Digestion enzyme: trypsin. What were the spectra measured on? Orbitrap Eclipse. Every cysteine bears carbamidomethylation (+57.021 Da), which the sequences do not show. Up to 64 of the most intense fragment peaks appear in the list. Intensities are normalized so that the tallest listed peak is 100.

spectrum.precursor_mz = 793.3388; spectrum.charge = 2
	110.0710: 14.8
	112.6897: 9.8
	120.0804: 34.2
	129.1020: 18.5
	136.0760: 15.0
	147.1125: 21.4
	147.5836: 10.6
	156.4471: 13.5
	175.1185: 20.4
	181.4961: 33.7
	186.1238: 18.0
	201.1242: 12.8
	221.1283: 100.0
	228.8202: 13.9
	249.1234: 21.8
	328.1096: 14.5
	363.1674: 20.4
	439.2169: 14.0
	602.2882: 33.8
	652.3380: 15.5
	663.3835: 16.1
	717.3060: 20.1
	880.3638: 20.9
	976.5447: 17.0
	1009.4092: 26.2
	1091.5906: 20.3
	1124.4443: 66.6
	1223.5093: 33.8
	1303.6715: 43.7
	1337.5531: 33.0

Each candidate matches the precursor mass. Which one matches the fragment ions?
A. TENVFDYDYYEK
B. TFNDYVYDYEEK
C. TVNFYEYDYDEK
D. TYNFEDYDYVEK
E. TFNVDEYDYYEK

E - TFNVDEYDYYEK. b and y ions with a match: 5 for A, 5 for B, 3 for C, 1 for D and 11 for E.

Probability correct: 99%
Fragment assignments:
  120.0804 F immonium
  129.1020 y1-H2O
  136.0760 Y immonium
  147.1125 y1
  221.1283 a2
  249.1234 b2
  363.1674 b3
  439.2169 y3
  602.2882 y4
  717.3060 y5
  880.3638 y6
  1009.4092 y7
  1124.4443 y8
  1223.5093 y9
  1337.5531 y10